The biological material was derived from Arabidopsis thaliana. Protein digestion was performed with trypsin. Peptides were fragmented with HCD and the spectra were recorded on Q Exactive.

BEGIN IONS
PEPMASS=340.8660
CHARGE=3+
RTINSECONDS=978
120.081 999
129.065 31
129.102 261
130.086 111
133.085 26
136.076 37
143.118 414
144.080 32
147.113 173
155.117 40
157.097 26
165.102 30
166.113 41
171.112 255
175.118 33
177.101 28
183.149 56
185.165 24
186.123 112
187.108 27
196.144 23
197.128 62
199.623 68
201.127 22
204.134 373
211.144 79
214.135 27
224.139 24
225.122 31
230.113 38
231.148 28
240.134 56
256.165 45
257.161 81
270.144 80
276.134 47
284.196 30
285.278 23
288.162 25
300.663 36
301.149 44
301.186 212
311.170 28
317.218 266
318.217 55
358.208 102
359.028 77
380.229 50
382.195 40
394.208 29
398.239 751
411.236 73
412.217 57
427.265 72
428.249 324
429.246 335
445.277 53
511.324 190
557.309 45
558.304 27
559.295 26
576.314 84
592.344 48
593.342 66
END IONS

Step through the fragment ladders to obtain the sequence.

With m/z 340.8660 and charge 3+, the precursor has a neutral mass of 1019.576 Da.

y series (read from the C-terminus; start 19.018, water plus a proton):
y1 147.113: +128.095 = K
y2 204.134: +57.021 = G
y3 317.218: +113.084 = L/I
y4 445.277: +128.059 = Q
y5 592.344: +147.067 = F
Gap from the last y ion to MH+: 428.24 = a gap of unknown composition

b ladder, read from the N-terminal end, beginning with a proton (1.007):
b2 257.161: +256.154 = a gap that could be K + Q
b3 358.208: +101.047 = T
b4 429.246: +71.038 = A
b5 576.314: +147.068 = F

From these steps alone: {256.154}TAFQLGK. L stands for leucine or isoleucine, which have the same mass.

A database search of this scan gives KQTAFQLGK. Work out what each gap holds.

The gap of 256.154 is KQ, calculated 256.154.
The peptide's calculated mass is 1019.576 Da.

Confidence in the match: confident
Peak annotations: 120.081 is b2-H2O++; 129.102 is y1-H2O; 130.086 is y1-NH3; 143.118 is internal LG-CO; 147.113 is y1; 171.112 is internal LG; 186.123 is y2-H2O; 187.108 is y2-NH3; 204.134 is y2; 230.113 is internal QT; 240.134 is b2-NH3; 257.161 is b2; 276.134 is internal FQ; 288.162 is y5-NH3++; 301.149 is internal QTA; 317.218 is y3; 358.208 is b3; 411.236 is b4-H2O; 412.217 is b4-NH3; 427.265 is y4-H2O; 428.249 is y4-NH3; 429.246 is b4; 445.277 is y4; 558.304 is b5-H2O; 576.314 is b5; 592.344 is y5